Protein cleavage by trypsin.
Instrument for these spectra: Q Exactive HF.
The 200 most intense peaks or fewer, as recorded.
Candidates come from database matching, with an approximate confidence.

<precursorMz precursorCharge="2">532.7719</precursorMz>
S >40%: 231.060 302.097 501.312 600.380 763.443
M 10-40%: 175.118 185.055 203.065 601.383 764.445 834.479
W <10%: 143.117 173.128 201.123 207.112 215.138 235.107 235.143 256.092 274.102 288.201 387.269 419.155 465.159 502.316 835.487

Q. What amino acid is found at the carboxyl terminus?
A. Arginine, i.e. R.

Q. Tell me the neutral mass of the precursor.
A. 1063.529 Da, the result of (m/z minus 1.00728) times 2.

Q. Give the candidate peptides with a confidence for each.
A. DDAYVNVLR
Probability correct: 0.99

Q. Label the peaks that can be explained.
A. 175.118 is y1, 288.201 is y2, 387.269 is y3, 501.312 is y4, 600.380 is y5, 763.443 is y6, 834.479 is y7, 231.060 is b2, 302.097 is b3, 465.159 is b4, 203.065 is a2, 274.102 is a3, 207.112 is int(AY-CO), 235.107 is int(AY), 502.316 is y4 isotope, 601.383 is y5 isotope, 764.445 is y6 isotope, 835.487 is y7 isotope

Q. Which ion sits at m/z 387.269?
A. The identity of the m/z 387.269 peak is y3: the last 3 residues (VLR), charge 1+.

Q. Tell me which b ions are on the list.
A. b2, b3 and b4.